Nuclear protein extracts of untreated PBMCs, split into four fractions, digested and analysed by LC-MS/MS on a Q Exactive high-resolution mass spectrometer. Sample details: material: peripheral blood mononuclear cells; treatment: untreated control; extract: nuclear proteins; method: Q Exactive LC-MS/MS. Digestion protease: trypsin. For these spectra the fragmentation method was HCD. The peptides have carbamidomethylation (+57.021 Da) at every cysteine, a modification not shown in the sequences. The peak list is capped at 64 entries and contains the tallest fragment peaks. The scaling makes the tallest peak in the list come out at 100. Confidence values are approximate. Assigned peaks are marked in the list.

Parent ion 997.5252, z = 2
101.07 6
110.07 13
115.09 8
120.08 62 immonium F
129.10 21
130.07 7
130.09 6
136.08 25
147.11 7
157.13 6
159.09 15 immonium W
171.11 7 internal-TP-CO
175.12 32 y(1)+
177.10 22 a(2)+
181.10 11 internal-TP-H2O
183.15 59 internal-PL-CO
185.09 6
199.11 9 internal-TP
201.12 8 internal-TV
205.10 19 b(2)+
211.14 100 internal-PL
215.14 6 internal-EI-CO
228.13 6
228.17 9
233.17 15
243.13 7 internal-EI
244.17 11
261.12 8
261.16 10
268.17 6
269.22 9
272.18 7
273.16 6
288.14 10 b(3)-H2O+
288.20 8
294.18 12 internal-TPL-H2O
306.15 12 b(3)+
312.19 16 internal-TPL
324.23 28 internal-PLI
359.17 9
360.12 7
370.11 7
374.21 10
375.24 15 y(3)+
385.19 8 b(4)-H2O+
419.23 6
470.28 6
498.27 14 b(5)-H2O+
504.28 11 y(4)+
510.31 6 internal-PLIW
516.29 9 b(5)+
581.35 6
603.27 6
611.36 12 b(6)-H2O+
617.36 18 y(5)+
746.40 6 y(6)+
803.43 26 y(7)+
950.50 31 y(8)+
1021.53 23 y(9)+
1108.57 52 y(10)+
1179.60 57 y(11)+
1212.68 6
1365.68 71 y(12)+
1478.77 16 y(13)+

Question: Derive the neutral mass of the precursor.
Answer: (m/z − 1.00728) × 2 = 1993.036 Da.

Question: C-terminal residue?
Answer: Arginine, written R.

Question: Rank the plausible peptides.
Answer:
- GFTPLIWASAFGEIETVR (confidence 99%)

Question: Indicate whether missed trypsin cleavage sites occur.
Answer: No missed sites.

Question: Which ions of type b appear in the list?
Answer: b2, b3 and b5.

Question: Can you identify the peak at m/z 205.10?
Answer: m/z 205.10 is identified as b(2)+, representing the first 2 residues (GF), charge 1+.

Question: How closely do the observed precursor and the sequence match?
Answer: The error is +2.5 ppm relative to the theoretical m/z of 997.5227.